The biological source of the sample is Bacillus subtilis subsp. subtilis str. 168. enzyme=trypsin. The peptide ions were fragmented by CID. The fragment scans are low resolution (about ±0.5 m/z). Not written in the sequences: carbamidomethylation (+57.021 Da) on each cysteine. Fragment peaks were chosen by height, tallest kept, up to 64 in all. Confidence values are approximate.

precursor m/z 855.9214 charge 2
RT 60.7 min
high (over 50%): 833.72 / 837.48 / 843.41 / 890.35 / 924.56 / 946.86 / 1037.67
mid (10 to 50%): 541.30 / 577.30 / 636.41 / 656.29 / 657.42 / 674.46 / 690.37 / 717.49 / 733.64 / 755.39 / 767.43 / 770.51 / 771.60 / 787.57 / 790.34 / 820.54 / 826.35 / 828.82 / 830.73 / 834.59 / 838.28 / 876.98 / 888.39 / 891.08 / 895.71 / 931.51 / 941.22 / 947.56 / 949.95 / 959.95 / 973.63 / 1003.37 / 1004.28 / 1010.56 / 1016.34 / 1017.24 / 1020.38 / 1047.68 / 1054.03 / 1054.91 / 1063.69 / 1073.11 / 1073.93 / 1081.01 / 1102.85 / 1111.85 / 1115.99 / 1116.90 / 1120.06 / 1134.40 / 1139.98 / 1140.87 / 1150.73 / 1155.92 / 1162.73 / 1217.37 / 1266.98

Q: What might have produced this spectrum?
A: {"MDANEIISFIQNSTK": "near certain, 99%"}

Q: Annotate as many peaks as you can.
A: 577.30 = y5, 690.37 = y6, 837.48 = y7, 924.56 = y8, 1037.67 = y9, 1150.73 = y10, 674.46 = b6, 656.29 = b6-H2O, 838.28 = y7 iso1

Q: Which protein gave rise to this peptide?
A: 2,3,4,5-tetrahydropyridine-2,6-dicarboxylate N-acetyltransferase (dapH, O34981), residues 4 to 18.

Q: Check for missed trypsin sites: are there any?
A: Count: 0.

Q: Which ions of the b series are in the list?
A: b6.

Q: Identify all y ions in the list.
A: y5, y6, y7, y8, y9 and y10.